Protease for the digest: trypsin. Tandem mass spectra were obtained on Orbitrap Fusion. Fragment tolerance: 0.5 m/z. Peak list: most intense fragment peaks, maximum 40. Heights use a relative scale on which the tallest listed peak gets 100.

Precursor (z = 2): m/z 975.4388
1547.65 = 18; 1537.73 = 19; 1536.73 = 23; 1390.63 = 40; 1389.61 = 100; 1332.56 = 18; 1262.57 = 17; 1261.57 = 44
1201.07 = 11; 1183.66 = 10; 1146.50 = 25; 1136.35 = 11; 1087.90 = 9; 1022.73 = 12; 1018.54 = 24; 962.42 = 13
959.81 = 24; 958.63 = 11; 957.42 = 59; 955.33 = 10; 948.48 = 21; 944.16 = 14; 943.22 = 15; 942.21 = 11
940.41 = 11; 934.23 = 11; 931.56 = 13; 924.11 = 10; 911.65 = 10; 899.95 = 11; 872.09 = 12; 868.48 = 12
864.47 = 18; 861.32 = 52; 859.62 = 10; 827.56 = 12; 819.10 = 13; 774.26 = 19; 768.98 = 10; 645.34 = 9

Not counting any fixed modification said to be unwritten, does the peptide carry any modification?
No reportable modification.

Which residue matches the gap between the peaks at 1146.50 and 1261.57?
They sit 115.07 apart, and that matches aspartate (D) (residue mass 115.03).

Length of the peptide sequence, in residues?
It has 17 residues.

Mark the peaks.
645.34 y5, 774.26 y6, 1018.54 y8, 1146.50 y9, 1261.57 y10, 1332.56 y11, 1389.61 y12, 1536.73 y13, 768.98 y13++, 861.32 y15++, 1547.65 b14, 1262.57 y10 isotope, 1390.63 y12 isotope, 1537.73 y13 isotope

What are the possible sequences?
  EVNAFGADQDEEELDIR [99%]

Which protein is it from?
Glycosyltransferase (KP509_38G051000, A0A8T2Q4G6), residues 71 to 87.

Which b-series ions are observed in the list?
b14.

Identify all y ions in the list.
y5, y6, y8, y9, y10, y11, y12, y13 and y15.

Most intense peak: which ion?
The ion y12 accounts for m/z 1389.61: the last 12 residues (GADQDEEELDIR), charge 1+.